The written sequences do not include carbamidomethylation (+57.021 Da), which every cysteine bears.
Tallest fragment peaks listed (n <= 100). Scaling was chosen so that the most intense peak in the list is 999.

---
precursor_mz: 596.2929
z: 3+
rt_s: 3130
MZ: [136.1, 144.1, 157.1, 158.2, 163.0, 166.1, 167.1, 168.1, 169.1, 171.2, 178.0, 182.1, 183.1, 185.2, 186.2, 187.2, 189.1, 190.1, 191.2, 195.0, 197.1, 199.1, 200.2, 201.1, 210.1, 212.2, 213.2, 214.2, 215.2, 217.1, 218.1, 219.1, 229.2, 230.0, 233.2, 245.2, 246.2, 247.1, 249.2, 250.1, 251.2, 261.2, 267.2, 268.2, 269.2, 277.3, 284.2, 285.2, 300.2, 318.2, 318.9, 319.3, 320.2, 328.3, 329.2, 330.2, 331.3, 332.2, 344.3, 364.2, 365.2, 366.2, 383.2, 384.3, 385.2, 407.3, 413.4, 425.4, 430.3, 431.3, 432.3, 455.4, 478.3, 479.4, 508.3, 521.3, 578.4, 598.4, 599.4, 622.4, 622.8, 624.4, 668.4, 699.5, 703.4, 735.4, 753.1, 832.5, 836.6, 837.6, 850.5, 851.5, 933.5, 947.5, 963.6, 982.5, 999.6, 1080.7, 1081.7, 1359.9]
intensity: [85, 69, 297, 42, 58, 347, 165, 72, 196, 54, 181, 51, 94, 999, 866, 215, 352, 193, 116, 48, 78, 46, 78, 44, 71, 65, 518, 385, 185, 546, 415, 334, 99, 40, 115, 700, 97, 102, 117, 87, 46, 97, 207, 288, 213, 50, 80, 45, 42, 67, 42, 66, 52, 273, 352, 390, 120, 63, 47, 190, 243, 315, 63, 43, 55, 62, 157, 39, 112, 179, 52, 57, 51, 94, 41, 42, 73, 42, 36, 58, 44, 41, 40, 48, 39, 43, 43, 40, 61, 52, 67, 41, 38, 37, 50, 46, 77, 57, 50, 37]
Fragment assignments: 245.2 -> y2 +PE; 598.4 -> y6; 699.5 -> y7 +T; 1080.7 -> y10 +EDH; 622.4 -> y11++ +Y; 850.5 -> y15++; 185.2 -> b2 +SP; 284.2 -> b3 +V; 431.3 -> b4 +F; 157.1 -> a2; 413.4 -> y4 or b4-H2O; 136.1 -> immonium Y; 432.3 -> b4 M+1; 1081.7 -> y10 M+1
Hits:
- SPVFLYEDHTGKPAPE 99%
PTMs: none | Chemical formula: C82H119N19O26 | Calculated monoisotopic mass: 1785.8574 Da | Error: -0.3 ppm | Matched intensity: 20% | Bonds covered: 9 of 15 | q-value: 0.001 | Precursor neutral mass: 1785.857 Da

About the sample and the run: Protease for the digest: trypsin. The peptide ions were fragmented by HCD. Fragment m/z values are accurate only to about 0.5.